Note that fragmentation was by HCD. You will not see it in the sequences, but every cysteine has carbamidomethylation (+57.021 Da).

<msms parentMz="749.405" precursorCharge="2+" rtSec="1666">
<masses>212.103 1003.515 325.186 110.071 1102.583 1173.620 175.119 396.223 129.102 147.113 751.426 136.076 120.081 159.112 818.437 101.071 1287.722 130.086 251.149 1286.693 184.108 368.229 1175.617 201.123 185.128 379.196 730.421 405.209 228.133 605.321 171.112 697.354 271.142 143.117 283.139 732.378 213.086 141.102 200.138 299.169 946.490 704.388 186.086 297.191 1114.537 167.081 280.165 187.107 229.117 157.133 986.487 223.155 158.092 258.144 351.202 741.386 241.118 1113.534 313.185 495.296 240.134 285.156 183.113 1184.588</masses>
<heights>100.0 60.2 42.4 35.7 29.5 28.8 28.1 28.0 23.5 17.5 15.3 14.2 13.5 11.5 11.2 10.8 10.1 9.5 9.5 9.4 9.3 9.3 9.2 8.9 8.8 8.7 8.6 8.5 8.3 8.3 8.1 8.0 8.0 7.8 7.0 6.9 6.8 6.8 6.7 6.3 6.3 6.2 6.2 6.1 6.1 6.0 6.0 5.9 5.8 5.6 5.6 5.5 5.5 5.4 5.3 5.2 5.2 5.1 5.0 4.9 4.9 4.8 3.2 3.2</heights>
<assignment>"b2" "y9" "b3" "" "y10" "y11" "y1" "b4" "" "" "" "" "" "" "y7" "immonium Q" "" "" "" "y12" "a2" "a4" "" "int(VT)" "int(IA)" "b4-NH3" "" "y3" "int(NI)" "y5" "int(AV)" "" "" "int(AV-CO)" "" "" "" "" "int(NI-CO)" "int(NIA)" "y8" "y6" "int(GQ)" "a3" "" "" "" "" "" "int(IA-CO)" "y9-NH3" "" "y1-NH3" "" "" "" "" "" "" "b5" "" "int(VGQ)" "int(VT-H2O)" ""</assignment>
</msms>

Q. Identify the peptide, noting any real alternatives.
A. PNIAVGQNVTVTER
Certainty: 99%

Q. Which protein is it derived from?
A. Desmoglein-2 (DSG2, Q14126), residues 1036 to 1049.

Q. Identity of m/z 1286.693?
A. What appears at m/z 1286.693 is y12, namely the last 12 residues (IAVGQNVTVTER), charge 1+.